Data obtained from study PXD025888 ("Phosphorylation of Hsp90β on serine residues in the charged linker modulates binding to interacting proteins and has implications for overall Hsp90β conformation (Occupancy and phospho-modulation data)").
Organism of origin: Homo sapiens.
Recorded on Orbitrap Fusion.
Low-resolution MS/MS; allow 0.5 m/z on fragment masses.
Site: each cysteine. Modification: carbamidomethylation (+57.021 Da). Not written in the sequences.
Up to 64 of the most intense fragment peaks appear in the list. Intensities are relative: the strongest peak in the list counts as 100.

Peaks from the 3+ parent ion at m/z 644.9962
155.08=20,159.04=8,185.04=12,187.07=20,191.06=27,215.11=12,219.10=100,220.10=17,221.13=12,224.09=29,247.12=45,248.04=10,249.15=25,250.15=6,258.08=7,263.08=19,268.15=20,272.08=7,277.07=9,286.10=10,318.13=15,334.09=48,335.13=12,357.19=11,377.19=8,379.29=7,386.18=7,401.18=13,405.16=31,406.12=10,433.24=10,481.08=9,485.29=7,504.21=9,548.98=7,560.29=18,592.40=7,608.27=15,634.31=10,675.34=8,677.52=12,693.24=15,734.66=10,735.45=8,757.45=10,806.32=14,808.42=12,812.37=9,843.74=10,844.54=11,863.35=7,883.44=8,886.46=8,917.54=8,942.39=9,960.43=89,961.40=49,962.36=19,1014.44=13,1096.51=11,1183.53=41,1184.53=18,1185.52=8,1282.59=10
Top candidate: VFAFDAVSK[Label:13C(6)15N(2)]PGMDYELK[Label:13C(6)15N(2)] (prob. 0.99)
PTMs: a heavy SILAC label on K9 and a heavy SILAC label on K17
Calculated monoisotopic mass: 1931.9674 Da
Precursor mass error: -0.3 ppm
Intensity explained: 50%
Bonds covered: 14 of 16
Source protein: Probable E3 ubiquitin-protein ligase IRF2BPL (IRF2BPL, Q9H1B7)
Position in protein: 402-418
Organism: Homo sapiens
Precursor neutral mass: 1931.967 Da
Stretches of unproven order: F4-D5, Y14-E15
Peak identities:
y1	155.08
a2	219.10
b2	247.12
y2	268.15
b3	318.13
y3-H2O	379.29
y8 2+	481.08
y9 2+	548.98
y4	560.29
y10 2+	592.40
y5	675.34
y12 2+	677.52
y6	806.32
y14 2+	808.42
y15 2+	843.74
y7	863.35
y16 2+	917.54
y8-H2O	942.39
y8	960.43
y8 isotope	961.40
y9	1096.51
y10	1183.53
y10 isotope	1184.53
y11	1282.59